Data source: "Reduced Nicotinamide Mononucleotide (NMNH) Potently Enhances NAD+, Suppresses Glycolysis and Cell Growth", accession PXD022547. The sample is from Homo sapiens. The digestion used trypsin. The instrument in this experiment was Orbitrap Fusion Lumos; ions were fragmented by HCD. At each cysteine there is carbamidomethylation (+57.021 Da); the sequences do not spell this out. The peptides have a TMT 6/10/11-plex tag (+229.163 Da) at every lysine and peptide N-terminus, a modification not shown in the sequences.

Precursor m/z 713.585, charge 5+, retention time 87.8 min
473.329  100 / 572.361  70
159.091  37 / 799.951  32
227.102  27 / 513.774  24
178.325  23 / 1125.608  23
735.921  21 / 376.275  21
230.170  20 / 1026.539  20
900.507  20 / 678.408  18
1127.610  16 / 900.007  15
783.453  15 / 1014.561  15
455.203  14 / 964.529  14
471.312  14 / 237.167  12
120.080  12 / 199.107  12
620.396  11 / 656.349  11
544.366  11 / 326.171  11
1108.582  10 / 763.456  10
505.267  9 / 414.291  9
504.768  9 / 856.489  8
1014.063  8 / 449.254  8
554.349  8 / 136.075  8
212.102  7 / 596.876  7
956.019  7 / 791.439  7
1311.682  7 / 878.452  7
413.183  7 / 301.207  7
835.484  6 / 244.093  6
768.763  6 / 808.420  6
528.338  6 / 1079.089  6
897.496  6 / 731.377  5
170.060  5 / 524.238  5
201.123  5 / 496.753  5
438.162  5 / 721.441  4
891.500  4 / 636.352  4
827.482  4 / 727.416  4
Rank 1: ALGTPNNEVWPEVESLQDYKNTFPK, confident, 99%
Modified residues: only the fixed ones
Chemical formula: C154[13C]12H254N35[15N]3O48
Monoisotopic mass: 3562.8916 Da
Intensity explained: 79%
Backbone bonds with an ion: 22 of 24
Protein's organism: Homo sapiens
Ions assigned:
- y1, 376.275
- y2, 473.329
- y2^2, 237.167
- y3, 620.396
- y4, 721.441
- y5, 835.484
- y6^2, 596.876
- y7^2, 678.408
- y8^2, 735.921
- y9^2, 799.951
- y10^2, 856.489
- y11^2, 900.007
- y12^2, 964.529
- y13^2, 1014.063
- b1, 301.207
- b2, 414.291
- b3, 471.312
- b4, 572.361
- b6, 783.453
- b7, 897.496
- b8, 1026.539
- b9, 1125.608
- b10, 1311.682
- y9-NH3^2, 791.439
- y11-NH3^2, 891.500
- y12-NH3^2, 956.019
- b4-H2O, 554.349
- b9-NH3, 1108.582
- a4, 544.366
- internal TP, 199.107
- internal SL, 201.123
- internal PN, 212.102
- internal PE, 227.102
- internal NE, 244.093
- internal PEV, 326.171
- internal WPE, 413.183
- internal DYK, 636.352
- Imm-F, 120.080
- Imm-Y, 136.075
- Imm-W, 159.091
- tag ion, 230.170
- y11^2 isotope, 900.507
- y13^2 isotope, 1014.561